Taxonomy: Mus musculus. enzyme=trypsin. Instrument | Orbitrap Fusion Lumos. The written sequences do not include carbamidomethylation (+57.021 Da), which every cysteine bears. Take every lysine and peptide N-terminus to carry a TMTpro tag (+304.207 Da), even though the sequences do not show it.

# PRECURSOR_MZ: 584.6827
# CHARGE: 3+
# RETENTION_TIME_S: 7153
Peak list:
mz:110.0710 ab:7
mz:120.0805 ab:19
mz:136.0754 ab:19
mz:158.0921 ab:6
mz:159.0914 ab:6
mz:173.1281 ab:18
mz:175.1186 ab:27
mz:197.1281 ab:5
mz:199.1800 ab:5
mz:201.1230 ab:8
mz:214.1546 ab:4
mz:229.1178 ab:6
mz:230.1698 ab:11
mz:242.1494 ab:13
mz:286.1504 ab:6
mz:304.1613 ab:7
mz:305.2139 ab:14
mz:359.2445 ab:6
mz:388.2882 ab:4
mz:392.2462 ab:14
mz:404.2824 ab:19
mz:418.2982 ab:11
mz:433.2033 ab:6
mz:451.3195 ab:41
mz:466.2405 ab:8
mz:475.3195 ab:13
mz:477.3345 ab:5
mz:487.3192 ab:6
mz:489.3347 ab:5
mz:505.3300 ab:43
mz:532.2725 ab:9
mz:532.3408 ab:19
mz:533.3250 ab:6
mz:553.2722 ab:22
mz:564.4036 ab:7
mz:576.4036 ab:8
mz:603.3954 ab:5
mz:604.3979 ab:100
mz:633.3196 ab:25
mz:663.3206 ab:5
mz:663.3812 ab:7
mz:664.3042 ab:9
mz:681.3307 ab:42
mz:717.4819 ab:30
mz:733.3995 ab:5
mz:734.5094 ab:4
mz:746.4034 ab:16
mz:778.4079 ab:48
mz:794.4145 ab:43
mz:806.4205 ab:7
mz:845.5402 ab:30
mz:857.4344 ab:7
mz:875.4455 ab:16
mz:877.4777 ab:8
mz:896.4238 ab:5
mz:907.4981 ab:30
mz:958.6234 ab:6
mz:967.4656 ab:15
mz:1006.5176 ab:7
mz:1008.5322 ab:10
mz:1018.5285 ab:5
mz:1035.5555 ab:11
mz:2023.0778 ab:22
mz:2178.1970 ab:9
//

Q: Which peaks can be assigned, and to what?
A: 175.1186 y1+ +R; 466.2405 y3+ +YQ; 553.2722 y4+ +S; 681.3307 y5+ +Q; 794.4145 y6+ +I; 907.4981 y7+ +L; 1035.5555 y8+ +Q; 392.2462 b1+ +S; 505.3300 b2+ +L; 604.3979 b3+ +V; 717.4819 b4+ +L; 845.5402 b5+ +Q; 958.6234 b6+ +L; 158.0921 y1-NH3+; 286.1504 y2-NH3+; 663.3206 y5-H2O+; 664.3042 y5-NH3+; 1018.5285 y8-NH3+; 487.3192 b2-H2O+; 477.3345 a2+; 576.4036 a3+; 214.1546 internal LQ-CO; 242.1494 internal LQ; 136.0754 imm Y; 305.2139 tag ion

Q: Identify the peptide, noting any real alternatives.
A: SLVLQLIQSYQR [confident]

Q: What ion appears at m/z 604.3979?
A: Assignment for m/z 604.3979: b3+, i.e. the first 3 residues (SLV), charge 1+.